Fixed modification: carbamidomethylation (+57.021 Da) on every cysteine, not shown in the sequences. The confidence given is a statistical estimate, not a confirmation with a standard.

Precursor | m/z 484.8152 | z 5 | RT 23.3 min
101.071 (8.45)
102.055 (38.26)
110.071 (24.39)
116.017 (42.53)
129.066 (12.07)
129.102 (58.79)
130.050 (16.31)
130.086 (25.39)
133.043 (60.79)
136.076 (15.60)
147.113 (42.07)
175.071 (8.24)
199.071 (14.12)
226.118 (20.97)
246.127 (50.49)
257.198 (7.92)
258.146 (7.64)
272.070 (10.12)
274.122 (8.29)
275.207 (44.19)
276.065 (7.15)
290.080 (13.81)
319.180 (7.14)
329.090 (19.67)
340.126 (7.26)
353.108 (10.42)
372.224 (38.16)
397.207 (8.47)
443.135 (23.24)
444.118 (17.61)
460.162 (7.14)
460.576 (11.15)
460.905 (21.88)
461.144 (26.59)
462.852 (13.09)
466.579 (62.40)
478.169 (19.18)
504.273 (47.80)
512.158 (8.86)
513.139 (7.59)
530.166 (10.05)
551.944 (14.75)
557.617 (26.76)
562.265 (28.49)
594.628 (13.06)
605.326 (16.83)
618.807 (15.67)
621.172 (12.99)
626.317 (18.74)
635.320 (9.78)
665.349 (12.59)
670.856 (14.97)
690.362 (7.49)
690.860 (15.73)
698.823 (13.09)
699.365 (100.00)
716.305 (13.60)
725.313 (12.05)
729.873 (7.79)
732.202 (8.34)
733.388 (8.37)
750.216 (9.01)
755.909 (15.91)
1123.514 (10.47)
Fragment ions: y1 +K (147.113), y2 +K (275.207), y5 +SQD (605.326), y6 +Q (733.388), y12(2+) (670.856), y13(2+) +G (699.365), y13(3+) (466.579), y14(2+) +L (755.909), y14(3+) (504.273), y15(3+) +C (557.617), b4 (461.144), b5 +C (621.172), b6 +E (750.216), y1-18 (129.102), y1-17 (130.086), y2-18 (257.198), y3-18 (372.224), y13-18(2+) (690.362), b3-17 (329.090), b4-18 (443.135), b4-17 (444.118), b6-18 (732.202), a1 (101.071), internal-CL-28 (246.127), internal-CE-18 (272.070), internal-CL (274.122), internal-CD (276.065), internal-CE (290.080), imm. E (102.055), imm. H (110.071), imm. C(cam) (133.043)
Best hit: QGCDCECLGGGRISHQSQDKK
Conf.: 99%
Formula: C93H154N34O36S3 | Calculated mass: 2419.0427 Da | Error: -1.3 ppm | Matched intensity: 65% | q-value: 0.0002 | Residues whose order the peaks leave open: Q1-D4, G10-H15, S17-D19

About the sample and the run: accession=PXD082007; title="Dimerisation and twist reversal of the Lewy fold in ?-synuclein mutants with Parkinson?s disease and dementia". The specimen is from Homo sapiens. Sample conditions: material: brain; extract: sarkosyl-insoluble fraction; method: label-free LC-MS/MS, Q Exactive Plus. Proteins were proteolysed with trypsin. Method used for fragmentation: HCD.